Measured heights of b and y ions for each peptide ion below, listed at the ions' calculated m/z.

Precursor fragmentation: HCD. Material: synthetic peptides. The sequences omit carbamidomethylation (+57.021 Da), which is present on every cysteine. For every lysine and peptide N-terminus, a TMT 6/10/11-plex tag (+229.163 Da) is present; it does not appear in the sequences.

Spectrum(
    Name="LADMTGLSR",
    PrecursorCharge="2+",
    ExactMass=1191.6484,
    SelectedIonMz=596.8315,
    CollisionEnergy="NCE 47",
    peaks=[(175.12,100,"y1"),(529.32,95,"b3"),(664.34,49,"y6"),(343.25,29,"b1"),(818.43,22,"b6"),(761.41,18,"b5"),(414.29,17,"b2"),(660.36,17,"b4"),(262.15,11,"y2"),(432.26,8,"y4"),(850.41,8,"y8"),(533.30,7,"y5"),(779.37,3,"y7")]
)

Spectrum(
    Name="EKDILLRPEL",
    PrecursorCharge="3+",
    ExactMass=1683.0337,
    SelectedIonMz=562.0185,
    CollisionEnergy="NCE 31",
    peaks=[(416.25,100,"b3^2"),(853.55,29,"y7"),(529.34,27,"b5^2"),(585.88,17,"b6^2"),(358.20,16,"y3"),(663.93,14,"b7^2"),(472.79,13,"b4^2"),(663.42,11,"y9^2"),(740.47,9,"y6"),(627.38,6,"y5"),(358.74,5,"b2^2"),(359.21,4,"b1"),(132.10,3,"y1"),(514.30,3,"y4"),(968.58,3,"y8")]
)

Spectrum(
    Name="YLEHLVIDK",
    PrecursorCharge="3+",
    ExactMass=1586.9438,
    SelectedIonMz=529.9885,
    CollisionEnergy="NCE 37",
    peaks=[(386.71,100,"b4^2"),(635.36,87,"b3"),(604.39,51,"y3"),(703.46,37,"y4"),(376.28,35,"y1"),(491.30,30,"y2"),(772.42,29,"b4"),(443.26,16,"b5^2"),(506.32,10,"b2"),(816.54,7,"y5"),(393.23,6,"b1"),(492.79,3,"b6^2"),(885.50,2,"b5")]
)

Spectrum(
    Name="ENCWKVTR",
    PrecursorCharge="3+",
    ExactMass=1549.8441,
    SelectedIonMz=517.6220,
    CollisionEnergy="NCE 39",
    peaks=[(588.82,100,"b5^2"),(175.12,81,"y1"),(688.87,42,"b7^2"),(638.35,35,"b6^2"),(596.83,28,"y7^2"),(633.29,23,"b3"),(359.21,17,"b1"),(473.26,15,"b2"),(375.24,10,"y3"),(276.17,9,"y2"),(459.79,6,"y5^2"),(539.81,6,"y6^2"),(819.37,5,"b4"),(366.75,2,"y4^2"),(732.49,2,"y4")]
)

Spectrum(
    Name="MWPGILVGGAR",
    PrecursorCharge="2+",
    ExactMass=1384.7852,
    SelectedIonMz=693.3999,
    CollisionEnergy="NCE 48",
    peaks=[(361.21,100,"b1"),(175.12,44,"y1"),(701.36,37,"b4"),(547.29,35,"b2"),(839.51,30,"y9"),(360.20,16,"y4"),(814.45,14,"b5"),(459.27,11,"y5"),(572.35,11,"y6"),(742.46,8,"y8"),(1025.59,8,"y10"),(246.16,5,"y2"),(303.18,5,"y3"),(927.53,4,"b6"),(644.34,3,"b3"),(685.44,3,"y7"),(1026.60,2,"b7")]
)

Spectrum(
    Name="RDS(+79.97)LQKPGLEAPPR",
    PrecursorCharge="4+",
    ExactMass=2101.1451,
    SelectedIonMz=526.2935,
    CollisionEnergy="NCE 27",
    peaks=[(422.90,100,"b6^3"),(554.97,30,"b10^3"),(455.22,29,"b5^2"),(251.15,28,"b2^2"),(597.36,27,"y9^2"),(836.46,25,"y8"),(717.94,22,"y11^2"),(578.65,21,"b11^3"),(334.65,20,"b3^2"),(440.26,18,"y4"),(511.96,17,"b9^3"),(661.39,17,"y10^2"),(418.73,13,"y8^2"),(369.22,10,"y3"),(501.30,10,"b2"),(569.30,9,"y5"),(175.12,5,"y1"),(474.26,5,"b8^3"),(633.85,4,"b6^2"),(643.35,3,"b13^3"),(272.17,2,"y2"),(739.41,2,"y7"),(193.64,1,"b1^2")]
)

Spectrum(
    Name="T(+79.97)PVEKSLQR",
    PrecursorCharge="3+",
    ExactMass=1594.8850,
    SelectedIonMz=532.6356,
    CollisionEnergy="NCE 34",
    peaks=[(593.36,100,"y8^2"),(411.18,27,"b1"),(175.12,13,"y1"),(430.78,8,"y5^2"),(495.30,6,"y6^2"),(711.39,4,"b8^2"),(544.83,3,"y7^2"),(503.29,2,"y4"),(547.31,2,"b5^2"),(590.82,2,"b6^2"),(647.36,2,"b7^2"),(416.26,1,"y3"),(607.31,1,"b3")]
)

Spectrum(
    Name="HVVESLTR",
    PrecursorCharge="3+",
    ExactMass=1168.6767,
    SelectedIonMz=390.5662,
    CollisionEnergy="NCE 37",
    peaks=[(367.23,100,"b1"),(175.12,37,"y1"),(466.30,33,"b2"),(605.33,30,"y5"),(476.28,25,"y4"),(184.12,15,"b1^2"),(704.39,9,"y6"),(276.17,8,"y2"),(389.25,6,"y3"),(233.65,3,"b2^2"),(565.37,2,"b3")]
)

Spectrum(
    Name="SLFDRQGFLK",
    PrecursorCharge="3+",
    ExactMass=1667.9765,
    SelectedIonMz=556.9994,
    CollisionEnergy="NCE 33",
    peaks=[(489.31,100,"y6^2"),(376.28,60,"y1"),(692.38,60,"b4"),(424.75,54,"b5^2"),(489.36,27,"y2"),(577.35,24,"b3"),(821.51,19,"y5"),(430.29,18,"b2"),(636.43,16,"y3"),(676.90,14,"y9^2"),(590.82,12,"b8^2"),(620.36,10,"y8^2"),(647.36,10,"b9^2"),(317.20,9,"b1"),(488.77,6,"b6^2"),(517.29,5,"b7^2"),(411.26,4,"y5^2"),(546.82,4,"y7^2"),(245.18,3,"y2^2"),(318.72,3,"y3^2")]
)